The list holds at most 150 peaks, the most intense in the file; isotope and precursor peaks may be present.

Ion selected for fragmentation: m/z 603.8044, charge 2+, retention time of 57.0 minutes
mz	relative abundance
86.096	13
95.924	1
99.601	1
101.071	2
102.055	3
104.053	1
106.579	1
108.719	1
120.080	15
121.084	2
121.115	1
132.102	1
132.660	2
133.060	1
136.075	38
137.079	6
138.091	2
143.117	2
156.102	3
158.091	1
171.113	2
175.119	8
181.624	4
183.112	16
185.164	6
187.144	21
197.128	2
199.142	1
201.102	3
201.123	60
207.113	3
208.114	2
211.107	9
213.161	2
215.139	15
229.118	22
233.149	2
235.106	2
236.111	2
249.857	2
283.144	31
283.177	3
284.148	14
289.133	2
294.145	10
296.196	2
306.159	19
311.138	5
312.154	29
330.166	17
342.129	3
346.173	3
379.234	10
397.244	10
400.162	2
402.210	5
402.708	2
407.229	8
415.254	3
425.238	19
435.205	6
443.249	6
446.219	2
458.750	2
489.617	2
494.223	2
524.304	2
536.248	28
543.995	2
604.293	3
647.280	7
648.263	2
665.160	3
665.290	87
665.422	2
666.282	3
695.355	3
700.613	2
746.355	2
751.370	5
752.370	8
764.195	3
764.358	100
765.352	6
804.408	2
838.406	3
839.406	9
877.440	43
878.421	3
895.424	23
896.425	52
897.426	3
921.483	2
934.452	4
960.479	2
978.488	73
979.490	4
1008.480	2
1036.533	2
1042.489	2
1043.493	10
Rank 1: EVTLVETEMR
Conf.: 99%
Modifications: none | Cleavages seen: 8 of 9 | Observed mass: 1205.594 Da | Order taken from the database: E1-V2
Assignments:
y1	175.12
y2	306.16
y3	435.21
y4	536.25
y5	665.29
y6	764.36
y7	877.44
y8	978.49
b2	229.12
b3	330.17
b4	443.25
y1-17	158.09
y2-17	289.13
y5-18	647.28
y5-17	648.26
y6-18	746.36
y8-18	960.48
b2-18	211.11
b3-18	312.15
b4-18	425.24
b5-18	524.30
a1	102.06
a2	201.12
a4	415.25
int(LV-28)	185.16
int(TL-28)	187.14
int(TL-18)	197.13
int(LV)	213.16
int(TL)	215.14
imm(L/I)	86.10
imm(M)	104.05
y8 iso1	979.49

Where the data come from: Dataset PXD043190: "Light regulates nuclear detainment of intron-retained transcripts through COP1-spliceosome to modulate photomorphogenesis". Origin (species): Arabidopsis thaliana. Sample details: genotype: DCS2 overexpression (YFP tag); treatment: immunoprecipitation bait DCS2 (YFP tag). Enzyme used for proteolysis: trypsin. MS2 spectra: HCD, acquired on Orbitrap Fusion.